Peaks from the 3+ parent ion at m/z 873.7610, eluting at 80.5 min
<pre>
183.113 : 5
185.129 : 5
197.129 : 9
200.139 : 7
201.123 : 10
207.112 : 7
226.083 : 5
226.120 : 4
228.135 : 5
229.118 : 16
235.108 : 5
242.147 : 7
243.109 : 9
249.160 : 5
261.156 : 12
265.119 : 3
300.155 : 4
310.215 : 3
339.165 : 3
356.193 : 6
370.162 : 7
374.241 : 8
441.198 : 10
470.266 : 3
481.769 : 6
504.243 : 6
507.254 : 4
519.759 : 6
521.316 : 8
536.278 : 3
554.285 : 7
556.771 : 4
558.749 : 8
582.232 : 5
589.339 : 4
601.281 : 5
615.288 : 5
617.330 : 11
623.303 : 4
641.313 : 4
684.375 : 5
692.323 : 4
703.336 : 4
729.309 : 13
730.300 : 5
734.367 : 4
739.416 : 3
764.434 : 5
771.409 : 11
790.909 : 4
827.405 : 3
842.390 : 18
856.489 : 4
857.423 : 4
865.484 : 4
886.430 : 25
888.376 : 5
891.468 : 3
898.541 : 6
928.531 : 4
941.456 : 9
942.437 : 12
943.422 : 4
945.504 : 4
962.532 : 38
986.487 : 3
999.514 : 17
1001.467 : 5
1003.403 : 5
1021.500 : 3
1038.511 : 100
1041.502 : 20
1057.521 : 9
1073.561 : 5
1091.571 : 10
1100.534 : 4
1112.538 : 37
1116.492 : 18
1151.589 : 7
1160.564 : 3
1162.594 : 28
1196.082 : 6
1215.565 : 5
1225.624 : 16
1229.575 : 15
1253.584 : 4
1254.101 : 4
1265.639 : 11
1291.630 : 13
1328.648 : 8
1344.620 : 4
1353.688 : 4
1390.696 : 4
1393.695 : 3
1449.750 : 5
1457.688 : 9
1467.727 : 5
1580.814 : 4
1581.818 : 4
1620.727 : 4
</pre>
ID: IDASNQDRTDLVEYIDSYFLNK
Conf.: 99%
Chemical formula: C115H175N29O41 | Theoretical neutral mass: 2618.2500 Da | Bond coverage: 15 of 21 | Observed mass: 2618.261 Da | Order not fixed by the main ion series: S4-T9, N21-K22
Annotated peaks: 1162.594 (y9) | 886.430 (y7) | 1116.492 (b10) | 999.514 (y8) | 229.118 (b2) | 1229.575 (b11) | 1291.630 (y10) | 261.156 (y2) | 771.409 (y6) | 201.123 (a2) | 1457.688 (b13) | 521.316 (y4) | 558.749 (b10²⁺) | 1328.648 (b12) | 374.241 (y3) | 1196.082 (y20²⁺) | 615.288 (b11²⁺) | 684.375 (y5) | 1001.467 (b9) | 1620.727 (b14) | 1390.696 (y11) | 1253.584 (y21²⁺) | 300.155 (b3) | 1160.564 (y19²⁺)

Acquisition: This one is from Maribacter sp. MAR_2009_72. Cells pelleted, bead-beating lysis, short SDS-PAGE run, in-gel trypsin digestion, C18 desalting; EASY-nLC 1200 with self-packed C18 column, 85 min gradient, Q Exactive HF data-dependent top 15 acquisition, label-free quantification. Conditions of this sample: strain: MAR_2009_72 (DSM 29384); material: cells; medium: HaHa_100V with 0.3 g/L casamino acids; treatment: galactose; dose: 2 g/L; time: harvest at OD600 0.25. The proteins underwent trypsin digestion. For these measurements the instrument was Q Exactive HF and fragmentation was done by HCD.